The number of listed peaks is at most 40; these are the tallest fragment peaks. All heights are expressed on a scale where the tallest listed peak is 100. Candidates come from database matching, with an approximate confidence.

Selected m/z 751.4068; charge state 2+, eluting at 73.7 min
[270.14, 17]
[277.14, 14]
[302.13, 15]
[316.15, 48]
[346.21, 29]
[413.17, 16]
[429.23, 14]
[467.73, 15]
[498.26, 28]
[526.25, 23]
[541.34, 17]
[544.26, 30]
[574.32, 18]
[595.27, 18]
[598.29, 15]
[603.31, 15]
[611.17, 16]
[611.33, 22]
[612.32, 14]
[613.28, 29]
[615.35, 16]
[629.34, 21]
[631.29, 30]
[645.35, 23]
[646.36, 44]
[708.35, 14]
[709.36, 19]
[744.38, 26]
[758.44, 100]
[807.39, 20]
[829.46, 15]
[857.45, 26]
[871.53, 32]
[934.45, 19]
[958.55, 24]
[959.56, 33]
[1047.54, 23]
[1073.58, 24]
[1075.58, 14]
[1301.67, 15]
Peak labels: 346.21 y3 +KAQ, 574.32 y5 +EV, 645.35 y6 +A, 758.44 y7 +I, 871.53 y8 +I, 958.55 y9 +S, 1073.58 y10 +D, 1301.67 y12 +DL, 316.15 b3 +SLD, 429.23 b4 +L, 544.26 b5 +D, 631.29 b6 +S, 744.38 b7 +I, 857.45 b8 +I, 526.25 b5-H2O, 613.28 b6-H2O, 829.46 a8
Interpretation: SLDLDSIIAEVKAQ
ID confidence: near certain, 99%
Precursor error: -3.0 ppm; Bond coverage: 9 of 13; Protein match: Keratin, type II cytoskeletal 1 (KRT1, P04264); Position in protein: 344-357; Observed mass: 1500.799 Da; Cleavage: one end was not made by the enzyme; Stretches of unproven order: S1-L2, E10-V11, K12-Q14

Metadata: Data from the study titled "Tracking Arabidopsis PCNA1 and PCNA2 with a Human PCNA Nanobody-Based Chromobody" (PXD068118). The material is from Arabidopsis thaliana. Experimental condition: material: flower buds; treatment: pull-down with RFP-Trap; extract: formaldehyde cross-linked RFP-Trap immunoprecipitate. Proteins were proteolysed with trypsin. Instrument used: timsTOF Pro 2.